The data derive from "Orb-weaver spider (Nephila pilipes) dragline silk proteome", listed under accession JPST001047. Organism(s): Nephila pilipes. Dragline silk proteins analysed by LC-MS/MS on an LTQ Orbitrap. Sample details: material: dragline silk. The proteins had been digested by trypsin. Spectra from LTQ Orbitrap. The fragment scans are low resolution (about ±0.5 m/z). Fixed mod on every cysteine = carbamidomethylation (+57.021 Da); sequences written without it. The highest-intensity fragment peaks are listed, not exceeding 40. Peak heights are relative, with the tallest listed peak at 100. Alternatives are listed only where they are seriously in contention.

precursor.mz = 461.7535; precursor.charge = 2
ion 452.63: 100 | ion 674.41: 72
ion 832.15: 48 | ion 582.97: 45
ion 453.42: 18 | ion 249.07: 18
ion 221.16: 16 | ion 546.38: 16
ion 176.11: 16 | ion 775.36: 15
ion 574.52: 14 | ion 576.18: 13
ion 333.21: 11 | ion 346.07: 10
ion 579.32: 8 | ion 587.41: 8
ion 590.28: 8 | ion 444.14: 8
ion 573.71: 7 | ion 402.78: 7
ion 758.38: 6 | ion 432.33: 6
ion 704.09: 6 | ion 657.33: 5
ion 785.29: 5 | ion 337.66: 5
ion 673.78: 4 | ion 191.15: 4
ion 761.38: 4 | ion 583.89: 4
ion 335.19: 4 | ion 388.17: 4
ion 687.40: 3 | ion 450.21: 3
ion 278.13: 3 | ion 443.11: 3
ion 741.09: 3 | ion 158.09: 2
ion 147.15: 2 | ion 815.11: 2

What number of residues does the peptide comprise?
8 residues long.

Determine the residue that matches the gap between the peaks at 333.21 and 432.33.
The residue matching the gap of 99.12 is valine (V), residue mass 99.07.

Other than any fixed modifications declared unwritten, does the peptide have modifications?
None.

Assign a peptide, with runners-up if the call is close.
FTQNVSVK, 99%

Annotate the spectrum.
y1 (147.15), y3 (333.21), y4 (432.33), y5 (546.38), y6 (674.41), y6++ (337.66), y7 (775.36), y7++ (388.17), b2 (249.07), b5 (590.28), y6-NH3 (657.33), a2 (221.16), parent-H2O++ (452.63)